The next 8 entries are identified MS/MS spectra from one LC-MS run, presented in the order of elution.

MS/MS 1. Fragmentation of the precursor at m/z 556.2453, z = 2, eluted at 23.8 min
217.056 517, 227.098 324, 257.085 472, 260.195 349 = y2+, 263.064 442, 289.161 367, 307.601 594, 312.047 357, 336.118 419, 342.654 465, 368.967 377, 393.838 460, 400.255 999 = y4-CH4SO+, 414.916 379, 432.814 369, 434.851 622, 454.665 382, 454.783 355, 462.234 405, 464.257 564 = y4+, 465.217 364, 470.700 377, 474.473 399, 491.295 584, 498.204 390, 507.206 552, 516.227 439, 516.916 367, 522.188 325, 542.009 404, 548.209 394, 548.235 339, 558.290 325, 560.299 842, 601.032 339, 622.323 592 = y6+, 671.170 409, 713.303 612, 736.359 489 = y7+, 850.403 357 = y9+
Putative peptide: M(ox)NGGNSAGM(ox)LK
ID confidence: high

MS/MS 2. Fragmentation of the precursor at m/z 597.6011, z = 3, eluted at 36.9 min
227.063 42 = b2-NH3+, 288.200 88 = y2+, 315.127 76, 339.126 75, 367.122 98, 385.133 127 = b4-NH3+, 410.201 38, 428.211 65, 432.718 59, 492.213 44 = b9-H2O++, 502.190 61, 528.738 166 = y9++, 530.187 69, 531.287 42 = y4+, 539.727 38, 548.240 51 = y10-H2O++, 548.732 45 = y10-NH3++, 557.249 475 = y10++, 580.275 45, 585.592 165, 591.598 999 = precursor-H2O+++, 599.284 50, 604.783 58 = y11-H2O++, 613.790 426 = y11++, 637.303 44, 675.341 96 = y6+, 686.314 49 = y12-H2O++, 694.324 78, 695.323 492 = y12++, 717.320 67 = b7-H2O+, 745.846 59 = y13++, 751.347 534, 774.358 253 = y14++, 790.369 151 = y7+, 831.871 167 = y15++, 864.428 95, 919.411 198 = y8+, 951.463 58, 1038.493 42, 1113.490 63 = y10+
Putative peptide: QDGTYLGHEDGSNEIR
ID confidence: very high

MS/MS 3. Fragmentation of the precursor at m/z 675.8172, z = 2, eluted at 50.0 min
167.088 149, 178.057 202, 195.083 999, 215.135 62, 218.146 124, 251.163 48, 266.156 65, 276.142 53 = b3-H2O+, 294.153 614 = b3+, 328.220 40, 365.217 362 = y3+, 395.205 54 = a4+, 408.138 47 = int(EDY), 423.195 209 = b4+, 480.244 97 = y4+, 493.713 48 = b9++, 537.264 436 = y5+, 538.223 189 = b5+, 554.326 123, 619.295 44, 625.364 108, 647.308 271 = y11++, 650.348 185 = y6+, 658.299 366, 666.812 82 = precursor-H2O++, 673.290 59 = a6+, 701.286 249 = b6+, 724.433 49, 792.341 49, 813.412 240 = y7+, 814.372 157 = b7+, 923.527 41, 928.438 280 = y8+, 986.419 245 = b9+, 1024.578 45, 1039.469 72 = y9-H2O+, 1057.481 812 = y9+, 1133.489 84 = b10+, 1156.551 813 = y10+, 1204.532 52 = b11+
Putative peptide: GHVEDYIGDFAK
ID confidence: very high

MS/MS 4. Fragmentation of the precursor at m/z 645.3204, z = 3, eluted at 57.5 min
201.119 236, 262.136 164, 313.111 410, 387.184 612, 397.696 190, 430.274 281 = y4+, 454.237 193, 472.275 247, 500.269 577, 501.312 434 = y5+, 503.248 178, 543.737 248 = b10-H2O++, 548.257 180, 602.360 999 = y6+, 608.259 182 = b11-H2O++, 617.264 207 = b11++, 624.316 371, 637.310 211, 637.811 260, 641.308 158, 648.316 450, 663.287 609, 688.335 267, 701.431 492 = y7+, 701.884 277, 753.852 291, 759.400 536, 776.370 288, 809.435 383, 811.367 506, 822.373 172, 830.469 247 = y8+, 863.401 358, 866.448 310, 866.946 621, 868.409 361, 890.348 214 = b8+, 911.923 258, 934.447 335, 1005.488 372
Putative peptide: EADSRDTDITEVTAALAR
ID confidence: high

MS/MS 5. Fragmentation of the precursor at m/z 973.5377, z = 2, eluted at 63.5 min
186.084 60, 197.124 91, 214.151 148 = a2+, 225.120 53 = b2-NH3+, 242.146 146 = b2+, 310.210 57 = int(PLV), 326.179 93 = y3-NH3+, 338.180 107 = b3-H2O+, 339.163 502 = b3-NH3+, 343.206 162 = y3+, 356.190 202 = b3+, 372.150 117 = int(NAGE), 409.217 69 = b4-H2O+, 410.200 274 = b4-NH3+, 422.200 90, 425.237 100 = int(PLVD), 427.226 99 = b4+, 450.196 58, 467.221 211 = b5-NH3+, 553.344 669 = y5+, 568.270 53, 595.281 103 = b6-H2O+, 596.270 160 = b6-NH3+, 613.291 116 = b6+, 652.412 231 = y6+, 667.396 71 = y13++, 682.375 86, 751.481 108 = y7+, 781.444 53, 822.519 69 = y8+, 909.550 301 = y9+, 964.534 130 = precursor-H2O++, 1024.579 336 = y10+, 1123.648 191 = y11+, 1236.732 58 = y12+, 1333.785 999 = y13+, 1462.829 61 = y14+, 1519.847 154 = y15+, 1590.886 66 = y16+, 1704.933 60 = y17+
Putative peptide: QLNAGEPLVDSAVVPLPAR
ID confidence: very high

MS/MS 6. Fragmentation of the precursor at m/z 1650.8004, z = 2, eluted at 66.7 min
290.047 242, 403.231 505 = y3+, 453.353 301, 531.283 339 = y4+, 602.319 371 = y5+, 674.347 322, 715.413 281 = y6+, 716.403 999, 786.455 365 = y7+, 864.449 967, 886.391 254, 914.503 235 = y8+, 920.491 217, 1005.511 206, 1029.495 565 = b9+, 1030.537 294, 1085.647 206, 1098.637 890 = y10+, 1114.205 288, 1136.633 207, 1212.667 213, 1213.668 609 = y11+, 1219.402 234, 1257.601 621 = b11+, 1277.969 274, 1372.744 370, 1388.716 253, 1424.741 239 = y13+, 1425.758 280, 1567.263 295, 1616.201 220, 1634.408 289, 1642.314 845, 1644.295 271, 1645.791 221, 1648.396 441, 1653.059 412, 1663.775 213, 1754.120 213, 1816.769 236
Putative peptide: YLSQEATHVLDSTEGMNPNDALQALAQQQK
ID confidence: high

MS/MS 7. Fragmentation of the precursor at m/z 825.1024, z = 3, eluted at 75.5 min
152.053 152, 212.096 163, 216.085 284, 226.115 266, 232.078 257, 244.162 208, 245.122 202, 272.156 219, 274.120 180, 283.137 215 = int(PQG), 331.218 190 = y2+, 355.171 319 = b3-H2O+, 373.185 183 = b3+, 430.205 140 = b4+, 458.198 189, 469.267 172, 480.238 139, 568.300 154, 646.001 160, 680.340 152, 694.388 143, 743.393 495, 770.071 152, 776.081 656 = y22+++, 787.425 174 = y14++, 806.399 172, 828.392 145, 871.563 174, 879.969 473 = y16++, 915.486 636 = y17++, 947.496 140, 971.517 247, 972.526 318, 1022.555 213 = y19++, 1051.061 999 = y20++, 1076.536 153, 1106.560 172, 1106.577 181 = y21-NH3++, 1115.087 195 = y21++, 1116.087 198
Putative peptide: FPQGTLAGQVLATVGLIC(cam)NSDRR
ID confidence: high

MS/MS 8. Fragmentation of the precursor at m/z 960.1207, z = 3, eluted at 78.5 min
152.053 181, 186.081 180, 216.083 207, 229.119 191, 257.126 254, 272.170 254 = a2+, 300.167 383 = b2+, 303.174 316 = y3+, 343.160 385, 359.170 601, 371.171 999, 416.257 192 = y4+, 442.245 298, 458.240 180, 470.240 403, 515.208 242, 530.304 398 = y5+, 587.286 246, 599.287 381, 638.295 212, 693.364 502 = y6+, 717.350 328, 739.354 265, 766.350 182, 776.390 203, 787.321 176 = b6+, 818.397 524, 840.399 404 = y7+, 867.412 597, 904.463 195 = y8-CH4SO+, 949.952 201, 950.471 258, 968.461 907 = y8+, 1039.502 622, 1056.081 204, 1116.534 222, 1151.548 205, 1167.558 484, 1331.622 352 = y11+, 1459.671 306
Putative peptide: LWEDNEKFSWVLDTFQM(ox)YNIGAR
ID confidence: high

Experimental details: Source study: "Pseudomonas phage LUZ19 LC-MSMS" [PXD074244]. organism=Pseudomonas phage LUZ19. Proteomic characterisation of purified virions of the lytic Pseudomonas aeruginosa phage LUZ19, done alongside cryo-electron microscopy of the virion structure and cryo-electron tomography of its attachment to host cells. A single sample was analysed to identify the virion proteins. The protein sample was treated with trypsin for digestion. The instrument used was impact II.